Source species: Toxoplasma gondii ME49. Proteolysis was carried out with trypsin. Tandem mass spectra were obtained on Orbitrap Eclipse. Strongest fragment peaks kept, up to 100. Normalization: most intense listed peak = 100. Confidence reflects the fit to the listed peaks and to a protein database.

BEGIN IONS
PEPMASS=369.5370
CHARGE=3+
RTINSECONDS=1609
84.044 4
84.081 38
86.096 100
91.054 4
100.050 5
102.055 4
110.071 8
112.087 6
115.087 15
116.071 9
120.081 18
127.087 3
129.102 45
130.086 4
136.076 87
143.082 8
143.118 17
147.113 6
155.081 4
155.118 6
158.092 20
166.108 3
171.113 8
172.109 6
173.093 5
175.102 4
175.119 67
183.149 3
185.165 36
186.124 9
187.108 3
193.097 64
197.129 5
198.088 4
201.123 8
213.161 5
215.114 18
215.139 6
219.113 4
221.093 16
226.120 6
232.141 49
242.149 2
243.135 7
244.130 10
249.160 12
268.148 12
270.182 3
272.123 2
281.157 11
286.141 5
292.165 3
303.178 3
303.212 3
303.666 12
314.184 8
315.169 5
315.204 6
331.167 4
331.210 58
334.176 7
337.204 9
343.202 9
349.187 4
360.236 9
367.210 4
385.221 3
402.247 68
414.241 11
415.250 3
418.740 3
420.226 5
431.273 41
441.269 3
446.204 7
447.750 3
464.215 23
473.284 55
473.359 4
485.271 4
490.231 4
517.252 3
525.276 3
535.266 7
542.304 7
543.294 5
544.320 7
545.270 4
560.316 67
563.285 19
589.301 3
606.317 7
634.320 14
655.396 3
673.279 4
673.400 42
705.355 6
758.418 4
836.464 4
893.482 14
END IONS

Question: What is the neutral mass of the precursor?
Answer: 1105.589 Da, from (m/z − 1.00728) × 3.

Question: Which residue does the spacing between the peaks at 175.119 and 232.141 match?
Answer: A difference of 57.022 is observed; it matches glycine (G), residue mass 57.021.

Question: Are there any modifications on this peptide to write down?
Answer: No.

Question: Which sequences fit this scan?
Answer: GYKDVAAAVGR, firm, 99%

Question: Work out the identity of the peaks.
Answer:
| m/z | ion |
|---|---|
| 136.076 | immonium Y |
| 402.247 | y4 |
| 175.119 | y1 |
| 193.097 | a2 |
| 331.210 | y3 |
| 473.284 | y5 |
| 232.141 | y2 |
| 84.081 | immonium K-NH3 |
| 464.215 | b4 |
| 158.092 | y1-NH3 |
| 563.285 | b5 |
| 215.114 | y2-NH3 |
| 143.118 | internal VA-CO |
| 221.093 | b2 |
| 115.087 | internal AA-CO |
| 634.320 | b6 |
| 244.130 | internal KD |
| 171.113 | internal VA |
| 314.184 | y3-NH3 |
| 143.082 | internal AA |
| 446.204 | b4-H2O |
| 544.320 | y6 |
| 112.087 | immonium R-NH3 |
| 705.355 | b7 |
| 286.141 | internal DVA |
| 758.418 | y8 |
| 349.187 | b3 |
| 545.270 | b5-H2O |
| 385.221 | y4-NH3 |
| 292.165 | internal YK |
| 166.108 | y3^2 |
| 242.149 | internal VAA |